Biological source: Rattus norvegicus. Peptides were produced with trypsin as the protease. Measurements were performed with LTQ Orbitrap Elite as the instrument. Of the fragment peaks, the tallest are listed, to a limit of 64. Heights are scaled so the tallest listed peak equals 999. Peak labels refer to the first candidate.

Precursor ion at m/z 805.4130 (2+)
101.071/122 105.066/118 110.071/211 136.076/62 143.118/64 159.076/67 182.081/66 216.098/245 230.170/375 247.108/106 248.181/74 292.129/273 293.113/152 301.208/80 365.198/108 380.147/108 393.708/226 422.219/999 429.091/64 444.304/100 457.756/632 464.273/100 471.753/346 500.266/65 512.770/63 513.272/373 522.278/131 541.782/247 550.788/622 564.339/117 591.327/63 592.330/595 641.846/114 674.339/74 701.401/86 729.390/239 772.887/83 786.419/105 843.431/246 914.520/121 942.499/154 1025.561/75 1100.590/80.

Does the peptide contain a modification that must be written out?
Yes, list a TMT 6/10/11-plex tag on the N-terminus.

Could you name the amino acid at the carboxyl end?
It is tyrosine (Y).

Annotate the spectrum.
  182.081 y1+ +Y
  301.208 b1+ +[TMT6plex]-A
  464.273 b2+ +Y
  592.330 b3+ +Q
  729.390 b4+ +H
  843.431 b6+ +GG
  422.219 b6++
  942.499 b7+ +V
  471.753 b7++
  522.278 b8++ +T
  550.788 b9++ +G
  292.129 y2-H2O+
  293.113 y2-NH3+
  380.147 y3-NH3+
  513.272 b8-H2O++
  541.782 b9-H2O++
  641.846 b11-H2O++
  564.339 a3+
  159.076 TG internal
  216.098 SQ internal
  101.071 imm Q
  110.071 imm H
  136.076 imm Y
  230.170 tag ion

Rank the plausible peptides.
[TMT6plex]-AYQHGGVTGLSQY
Certainty: firm

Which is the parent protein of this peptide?
Regulator of nonsense transcripts 1 (Upf1, A0A0U1RS25), residues 1112 to 1124.

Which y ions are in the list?
y1.

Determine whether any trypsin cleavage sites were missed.
Zero.